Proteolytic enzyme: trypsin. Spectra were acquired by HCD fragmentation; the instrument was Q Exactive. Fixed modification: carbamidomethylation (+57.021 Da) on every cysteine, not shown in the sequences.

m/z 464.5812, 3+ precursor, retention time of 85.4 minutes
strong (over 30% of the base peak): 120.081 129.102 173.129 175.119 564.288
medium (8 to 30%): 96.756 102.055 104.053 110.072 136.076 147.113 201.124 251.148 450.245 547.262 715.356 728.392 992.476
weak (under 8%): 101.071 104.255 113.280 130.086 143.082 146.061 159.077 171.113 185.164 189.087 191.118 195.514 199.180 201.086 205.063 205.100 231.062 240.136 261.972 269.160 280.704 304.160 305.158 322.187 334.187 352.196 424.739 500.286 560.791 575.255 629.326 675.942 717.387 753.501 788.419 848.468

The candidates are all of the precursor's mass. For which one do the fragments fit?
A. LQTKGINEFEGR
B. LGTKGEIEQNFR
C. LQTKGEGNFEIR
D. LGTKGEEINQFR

The peptide is LGTKGEEINQFR (D). The matched b and y ions number 1 for A, 6 for B, 1 for C and 8 for D.

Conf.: firm, 99%
Fragment ions:
101.071: immonium Q
102.055: immonium E
120.081: immonium F
171.113: b2
175.119: y1
305.158: y2-NH3
322.187: y2
450.245: y3
547.262: y4-NH3
560.791: y9^2+
564.288: y4
715.356: b7
992.476: y8